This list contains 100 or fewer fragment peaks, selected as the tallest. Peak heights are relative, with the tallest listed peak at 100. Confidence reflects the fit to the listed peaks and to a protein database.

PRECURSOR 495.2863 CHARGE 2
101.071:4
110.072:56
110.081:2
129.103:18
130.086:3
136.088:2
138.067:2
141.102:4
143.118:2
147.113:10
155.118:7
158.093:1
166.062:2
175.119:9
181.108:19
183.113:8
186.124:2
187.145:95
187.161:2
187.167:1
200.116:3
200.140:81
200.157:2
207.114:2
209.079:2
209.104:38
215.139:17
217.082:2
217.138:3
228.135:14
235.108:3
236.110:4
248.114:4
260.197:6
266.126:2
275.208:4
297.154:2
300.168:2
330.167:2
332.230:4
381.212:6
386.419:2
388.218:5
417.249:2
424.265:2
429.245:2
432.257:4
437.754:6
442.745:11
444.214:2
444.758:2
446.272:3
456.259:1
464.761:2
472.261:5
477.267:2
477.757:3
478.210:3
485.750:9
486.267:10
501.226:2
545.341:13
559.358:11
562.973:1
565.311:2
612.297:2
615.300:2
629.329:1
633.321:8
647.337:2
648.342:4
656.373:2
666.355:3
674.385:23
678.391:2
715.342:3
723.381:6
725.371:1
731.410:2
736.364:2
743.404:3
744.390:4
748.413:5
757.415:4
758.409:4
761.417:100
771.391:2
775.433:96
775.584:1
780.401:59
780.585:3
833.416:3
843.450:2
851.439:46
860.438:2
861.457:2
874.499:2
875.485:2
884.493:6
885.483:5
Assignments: 775.43 y7, 187.15 a2, 674.39 y6, 129.10 y1-H2O, 215.14 b2, 559.36 y5, 147.11 y1, 388.22 y7++, 757.42 y7-H2O, 275.21 y2, 758.41 y7-NH3, 332.23 y3, 446.27 y4, 130.09 y1-NH3, 429.25 y4-NH3, 444.76 y8++, 656.37 y6-H2O, 300.17 int NGK, 330.17 int ITD, 843.45 b8
Candidates, best first:
* TITDLNGKK (near certain)
Modifications: none; Theoretical neutral mass: 988.5553 Da; Precursor error: +2.8 ppm; Share of listed intensity explained: 32%; Species: Methanococcus maripaludis; Measured neutral mass: 988.558 Da; Order taken from the database: none

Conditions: Species listed for the study: Nitratidesulfovibrio vulgaris str. Hildenborough and Methanococcus maripaludis S2. Sample conditions: treatment: monoculture; material: whole cells; medium: CCMA medium, anaerobic, 37 °C; time: stationary phase. The peptides result from digestion with trypsin. How were the spectra acquired? On Orbitrap Exploris 480, using HCD.